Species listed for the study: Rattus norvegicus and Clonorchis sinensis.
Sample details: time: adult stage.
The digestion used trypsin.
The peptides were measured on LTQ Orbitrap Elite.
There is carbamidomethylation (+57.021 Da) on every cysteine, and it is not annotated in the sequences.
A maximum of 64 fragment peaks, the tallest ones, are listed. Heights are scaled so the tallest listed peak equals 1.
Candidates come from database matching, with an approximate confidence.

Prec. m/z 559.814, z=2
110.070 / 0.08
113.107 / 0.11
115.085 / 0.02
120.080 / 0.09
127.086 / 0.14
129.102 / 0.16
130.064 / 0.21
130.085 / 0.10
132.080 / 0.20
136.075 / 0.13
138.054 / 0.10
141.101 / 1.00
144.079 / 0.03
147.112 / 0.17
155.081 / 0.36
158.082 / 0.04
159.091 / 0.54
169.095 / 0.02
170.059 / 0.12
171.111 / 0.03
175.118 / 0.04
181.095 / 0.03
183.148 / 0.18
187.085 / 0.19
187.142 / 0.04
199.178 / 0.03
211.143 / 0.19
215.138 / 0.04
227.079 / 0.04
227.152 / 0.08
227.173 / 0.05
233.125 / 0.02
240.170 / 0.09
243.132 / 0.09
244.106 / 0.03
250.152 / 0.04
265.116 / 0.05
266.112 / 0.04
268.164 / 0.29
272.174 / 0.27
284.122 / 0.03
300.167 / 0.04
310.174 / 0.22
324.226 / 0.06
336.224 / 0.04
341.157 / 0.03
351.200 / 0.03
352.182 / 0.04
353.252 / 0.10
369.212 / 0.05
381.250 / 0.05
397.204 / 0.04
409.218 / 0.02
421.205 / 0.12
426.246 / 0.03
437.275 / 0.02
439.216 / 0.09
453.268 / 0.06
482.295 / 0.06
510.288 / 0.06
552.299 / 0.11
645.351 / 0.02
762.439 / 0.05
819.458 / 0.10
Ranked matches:
#1 LWGPLLEYK (confidence 98%)
Elemental formula: C56H83N11O13
Explained intensity: 37%
Backbone bonds with an ion: 6 of 8
Protein: Sarcoplasmic calcium-binding protein (CLF_100949, H2KNY0)
Position in protein: 180-188
Order not fixed by the main ion series: L1-W2, P4-L5
Ion assignments:
| m/z | ion |
|---|---|
| 129.102 | y1-18 |
| 130.085 | y1-17 |
| 136.075 | Imm-Y |
| 147.112 | y1 |
| 159.091 | Imm-W |
| 268.164 | internal GPL |
| 272.174 | a2 |
| 300.167 | b2 |
| 310.174 | y2 |
| 324.226 | internal PLL |
| 341.157 | internal WGP |
| 381.250 | internal GPLL |
| 421.205 | y3-18 |
| 439.216 | y3 |
| 453.268 | internal PLLE |
| 552.299 | y4 |
| 762.439 | y6 |
| 819.458 | y7 |